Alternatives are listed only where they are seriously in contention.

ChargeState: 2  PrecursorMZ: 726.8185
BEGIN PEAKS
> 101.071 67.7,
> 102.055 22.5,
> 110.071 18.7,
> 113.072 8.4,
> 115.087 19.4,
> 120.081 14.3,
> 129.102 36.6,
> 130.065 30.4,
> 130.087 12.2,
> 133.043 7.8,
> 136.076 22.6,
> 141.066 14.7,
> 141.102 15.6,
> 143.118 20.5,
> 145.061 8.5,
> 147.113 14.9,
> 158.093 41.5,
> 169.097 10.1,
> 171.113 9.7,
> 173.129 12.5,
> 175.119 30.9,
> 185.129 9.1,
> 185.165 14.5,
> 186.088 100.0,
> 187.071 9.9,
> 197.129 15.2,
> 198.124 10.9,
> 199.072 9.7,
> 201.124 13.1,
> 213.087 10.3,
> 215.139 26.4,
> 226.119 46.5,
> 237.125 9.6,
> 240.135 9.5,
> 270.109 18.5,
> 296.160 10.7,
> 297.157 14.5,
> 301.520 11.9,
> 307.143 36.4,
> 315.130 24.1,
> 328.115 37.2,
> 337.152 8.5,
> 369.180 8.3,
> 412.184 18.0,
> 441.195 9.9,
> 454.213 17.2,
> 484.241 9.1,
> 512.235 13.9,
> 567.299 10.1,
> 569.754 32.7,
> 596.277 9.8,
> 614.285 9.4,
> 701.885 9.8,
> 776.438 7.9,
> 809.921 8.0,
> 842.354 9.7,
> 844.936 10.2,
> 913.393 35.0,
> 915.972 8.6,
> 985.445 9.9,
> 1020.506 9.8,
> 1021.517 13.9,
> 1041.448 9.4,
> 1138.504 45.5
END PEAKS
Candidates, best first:
1. [Carbamidomethyl]-AGEPQADC[Carbamidomethyl]LFC[Carbamidomethyl]K, likely, 70%
Precursor neutral mass: 1451.622 Da
Interpreted peaks:
m/z 186.088: b2
m/z 101.071: a1
m/z 226.119: internal-PQ
m/z 1138.504: y9
m/z 158.093: a2
m/z 129.102: y1-H2O
m/z 307.143: y2
m/z 913.393: y7
m/z 569.754: y9++
m/z 315.130: b3
m/z 102.055: imm E
m/z 412.184: b4
m/z 454.213: y3
m/z 147.113: y1
m/z 297.157: internal-PQA
m/z 120.081: imm F
m/z 130.087: y1-NH3
m/z 198.124: internal-PQ-CO
m/z 567.299: y4
m/z 187.071: internal-GE
m/z 842.354: y6
m/z 1041.448: y8
m/z 133.043: imm C(cam)

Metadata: Sample species: Streptomyces peucetius subsp. caesius. The protease here was trypsin. Instrument: Q Exactive HF; fragmentation: HCD.